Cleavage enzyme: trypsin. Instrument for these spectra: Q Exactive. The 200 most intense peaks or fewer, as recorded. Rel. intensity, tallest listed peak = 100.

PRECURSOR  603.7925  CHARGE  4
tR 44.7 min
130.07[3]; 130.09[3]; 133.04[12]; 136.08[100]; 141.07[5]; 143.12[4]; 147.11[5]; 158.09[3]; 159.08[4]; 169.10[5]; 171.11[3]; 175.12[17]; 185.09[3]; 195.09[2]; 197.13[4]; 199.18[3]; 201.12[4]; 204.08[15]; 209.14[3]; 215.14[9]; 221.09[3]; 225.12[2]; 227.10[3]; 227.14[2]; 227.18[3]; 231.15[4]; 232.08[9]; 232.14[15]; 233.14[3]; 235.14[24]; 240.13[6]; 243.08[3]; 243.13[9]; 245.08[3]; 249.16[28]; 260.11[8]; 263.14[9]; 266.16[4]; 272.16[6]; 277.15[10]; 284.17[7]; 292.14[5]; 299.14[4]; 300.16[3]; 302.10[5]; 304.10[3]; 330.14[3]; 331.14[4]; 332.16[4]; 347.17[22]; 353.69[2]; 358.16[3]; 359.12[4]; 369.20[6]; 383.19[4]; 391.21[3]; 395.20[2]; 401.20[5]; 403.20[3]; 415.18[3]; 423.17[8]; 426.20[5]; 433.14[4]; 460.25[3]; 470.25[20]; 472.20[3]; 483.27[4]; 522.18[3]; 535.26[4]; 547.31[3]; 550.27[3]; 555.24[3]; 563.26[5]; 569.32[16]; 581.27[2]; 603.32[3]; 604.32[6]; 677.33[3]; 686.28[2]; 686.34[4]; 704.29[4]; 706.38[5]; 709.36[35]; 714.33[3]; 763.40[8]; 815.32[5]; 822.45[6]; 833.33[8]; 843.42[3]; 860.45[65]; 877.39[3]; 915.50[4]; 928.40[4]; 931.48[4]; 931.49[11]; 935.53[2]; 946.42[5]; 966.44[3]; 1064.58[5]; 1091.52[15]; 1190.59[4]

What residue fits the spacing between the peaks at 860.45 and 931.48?
Subtraction gives 71.03, which matches the residue mass of alanine (A) (71.04).

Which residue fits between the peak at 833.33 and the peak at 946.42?
The gap is 113.09, which matches leucine or isoleucine (L/I), residue mass 113.08.

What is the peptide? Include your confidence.
TGLEMGDELLYVC[Carbamidomethyl]APGHVTGHR, 0.99

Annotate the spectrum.
y1 (175.12); y3 (369.20); y4 (470.25); y5 (569.32); y6 (706.38); y6++ (353.69); y7 (763.40); y8 (860.45); y9 (931.48); y10 (1091.52); y11 (1190.59); y12++ (677.33); y19+++ (714.33); b2 (159.08); b3 (272.16); b4 (401.20); b7 (704.29); b8 (833.33); b9 (946.42); y1-NH3 (158.09); y8-NH3 (843.42); b2-H2O (141.07); b4-H2O (383.19); b7-H2O (686.28); b8-H2O (815.32); b9-H2O (928.40); int(GL-CO) (143.12); int(AP) (169.10); int(GL) (171.11); int(GH) (195.09); int(LL-CO) (199.18); int(VT) (201.12); int(C[Carbamidomethyl]A-CO) (204.08); int(LE-CO) (215.14); int(LE-H2O) (225.12); int(LL) (227.18); int(C[Carbamidomethyl]A) (232.08); int(YV-CO) (235.14); int(LE) (243.13); int(DE) (245.08); int(VC[Carbamidomethyl]) (260.11); int(YV) (263.14); int(PGH) (292.14); int(GLE) (300.16); int(GDE) (302.10); int(MGD) (304.10); int(VC[Carbamidomethyl]A) (331.14); int(DEL) (358.16); int(PGHV) (391.21); int(GHVT) (395.20); int(GDEL) (415.18); int(YVC[Carbamidomethyl]) (423.17); int(EMGD) (433.14); Imm-C(cam) (133.04); Imm-Y (136.08)
Probable second peptide in the scan: IYGADDIELLPEAQHK, 3+, precursor 604.65. Ions: y1 (147.11); b2 (277.15); y2 (284.17); y4 (483.27); y6 (709.36); y7 (822.45); b8 (877.39); y8 (935.53); y9 (1064.58)